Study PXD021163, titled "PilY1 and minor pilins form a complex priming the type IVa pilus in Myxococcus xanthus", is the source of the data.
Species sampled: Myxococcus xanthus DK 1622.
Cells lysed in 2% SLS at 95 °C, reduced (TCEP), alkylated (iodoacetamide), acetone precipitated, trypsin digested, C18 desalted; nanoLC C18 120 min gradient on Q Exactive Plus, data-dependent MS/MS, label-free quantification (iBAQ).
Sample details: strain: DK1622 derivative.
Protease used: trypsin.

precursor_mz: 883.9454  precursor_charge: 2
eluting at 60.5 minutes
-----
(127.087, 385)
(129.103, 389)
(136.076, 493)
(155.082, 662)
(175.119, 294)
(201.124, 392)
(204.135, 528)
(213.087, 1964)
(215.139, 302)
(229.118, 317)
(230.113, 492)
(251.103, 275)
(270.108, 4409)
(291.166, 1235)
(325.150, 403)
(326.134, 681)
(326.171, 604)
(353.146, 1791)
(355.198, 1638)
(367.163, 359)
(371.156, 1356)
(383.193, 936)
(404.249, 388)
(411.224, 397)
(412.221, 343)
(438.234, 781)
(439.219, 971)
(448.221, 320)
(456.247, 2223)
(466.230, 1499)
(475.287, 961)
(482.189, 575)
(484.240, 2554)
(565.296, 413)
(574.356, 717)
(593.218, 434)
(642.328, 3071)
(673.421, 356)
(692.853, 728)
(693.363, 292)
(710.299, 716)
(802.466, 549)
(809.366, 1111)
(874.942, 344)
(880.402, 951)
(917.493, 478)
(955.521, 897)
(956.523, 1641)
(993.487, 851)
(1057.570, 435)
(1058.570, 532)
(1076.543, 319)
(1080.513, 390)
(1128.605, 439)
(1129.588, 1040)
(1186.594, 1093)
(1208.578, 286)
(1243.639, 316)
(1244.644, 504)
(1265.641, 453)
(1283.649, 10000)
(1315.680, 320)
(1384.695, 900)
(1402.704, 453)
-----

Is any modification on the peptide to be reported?
No, there is none to report.

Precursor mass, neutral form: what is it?
Neutral mass = 2 × (m/z − 1.00728) = 1765.876 Da.

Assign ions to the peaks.
y2	204.135
y3	291.166
y4	404.249
y5	475.287
y6	574.356
y7	673.421
y8	802.466
y9	917.493
y11++	565.296
y12	1186.594
y13	1283.649
y13++	642.328
y14	1384.695
y14++	692.853
b2	155.082
b3	270.108
b4	383.193
b5	484.240
y1-H2O	129.103
y13-H2O	1265.641
b5-H2O	466.230
a2	127.087
a4	355.198
a5	456.247
p-H2O++	874.942
internal LS	201.124
internal PD	213.087
internal LT	215.139
internal DL	229.118
internal PDL	326.171
internal PGPD	367.163
internal PGPDD	482.189

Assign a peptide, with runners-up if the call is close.
GPDLTPGPDDEVVALSGK
Certainty: 99%
Alternatives: none found

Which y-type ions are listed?
y2, y3, y4, y5, y6, y7, y8, y9, y11, y12, y13 and y14.

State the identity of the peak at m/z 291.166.
m/z 291.166, ion y3, the last 3 residues (SGK), charge 1+.

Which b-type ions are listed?
b2, b3, b4 and b5.

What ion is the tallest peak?
The ion y13 gives the peak at m/z 1283.649; it corresponds to the last 13 residues (PGPDDEVVALSGK), charge 1+.